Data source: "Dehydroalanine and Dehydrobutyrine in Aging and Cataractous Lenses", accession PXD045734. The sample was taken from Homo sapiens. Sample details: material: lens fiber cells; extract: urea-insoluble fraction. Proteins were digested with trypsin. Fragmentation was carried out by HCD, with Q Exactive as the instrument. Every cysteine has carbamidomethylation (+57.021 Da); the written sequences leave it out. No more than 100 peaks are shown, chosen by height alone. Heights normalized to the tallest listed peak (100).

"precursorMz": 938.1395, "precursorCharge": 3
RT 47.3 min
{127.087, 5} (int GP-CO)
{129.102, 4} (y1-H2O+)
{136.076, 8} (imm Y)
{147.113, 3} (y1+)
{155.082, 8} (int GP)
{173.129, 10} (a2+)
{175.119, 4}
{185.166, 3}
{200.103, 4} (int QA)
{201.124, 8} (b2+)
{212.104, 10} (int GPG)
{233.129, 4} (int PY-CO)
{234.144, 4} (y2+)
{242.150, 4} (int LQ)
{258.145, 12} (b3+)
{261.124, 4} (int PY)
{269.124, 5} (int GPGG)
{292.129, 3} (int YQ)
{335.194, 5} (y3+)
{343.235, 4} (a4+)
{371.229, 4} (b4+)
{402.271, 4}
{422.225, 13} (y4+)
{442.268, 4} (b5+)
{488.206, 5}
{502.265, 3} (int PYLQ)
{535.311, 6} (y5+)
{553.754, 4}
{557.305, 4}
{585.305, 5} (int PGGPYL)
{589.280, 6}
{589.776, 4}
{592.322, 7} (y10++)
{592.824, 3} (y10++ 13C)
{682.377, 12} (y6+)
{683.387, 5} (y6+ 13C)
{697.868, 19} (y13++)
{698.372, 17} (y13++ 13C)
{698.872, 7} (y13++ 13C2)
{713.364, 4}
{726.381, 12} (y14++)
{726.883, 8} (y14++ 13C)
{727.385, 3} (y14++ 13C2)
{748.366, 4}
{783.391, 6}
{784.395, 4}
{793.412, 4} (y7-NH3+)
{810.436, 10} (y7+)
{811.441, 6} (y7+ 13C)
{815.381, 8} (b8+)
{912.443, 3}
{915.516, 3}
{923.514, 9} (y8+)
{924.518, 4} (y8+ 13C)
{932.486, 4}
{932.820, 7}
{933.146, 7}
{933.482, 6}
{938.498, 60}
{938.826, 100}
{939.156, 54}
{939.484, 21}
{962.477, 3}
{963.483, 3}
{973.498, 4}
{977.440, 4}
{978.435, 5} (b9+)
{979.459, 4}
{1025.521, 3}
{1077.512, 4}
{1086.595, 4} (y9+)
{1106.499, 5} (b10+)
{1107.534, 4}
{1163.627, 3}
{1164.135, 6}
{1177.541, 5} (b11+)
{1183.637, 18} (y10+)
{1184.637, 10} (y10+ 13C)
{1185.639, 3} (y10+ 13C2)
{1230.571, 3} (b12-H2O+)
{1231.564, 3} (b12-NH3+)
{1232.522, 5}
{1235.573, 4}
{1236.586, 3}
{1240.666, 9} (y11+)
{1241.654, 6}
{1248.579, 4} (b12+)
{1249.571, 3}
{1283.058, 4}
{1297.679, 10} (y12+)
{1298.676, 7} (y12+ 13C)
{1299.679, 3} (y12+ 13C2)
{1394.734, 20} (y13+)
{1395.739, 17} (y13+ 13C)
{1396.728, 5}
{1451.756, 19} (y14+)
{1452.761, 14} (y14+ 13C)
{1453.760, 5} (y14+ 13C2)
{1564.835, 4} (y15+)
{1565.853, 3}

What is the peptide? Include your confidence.
1. SLGLAEEDYQAALGPGGPYLQFLSTSK (0.99)

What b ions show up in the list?
b2, b3, b4, b5, b8, b9, b10, b11 and b12.

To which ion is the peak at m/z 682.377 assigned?
Ion: y6+. m/z: 682.377. Corresponds to the last 6 residues (FLSTSK), charge 1+.

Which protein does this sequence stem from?
Phosphatidylinositol 4-phosphate 5-kinase-like protein 1 (PIP5KL1, Q5T9C9), residues 111 to 137.

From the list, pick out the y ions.
y1, y2, y3, y4, y5, y6, y7, y8, y9, y10, y11, y12, y13, y14 and y15.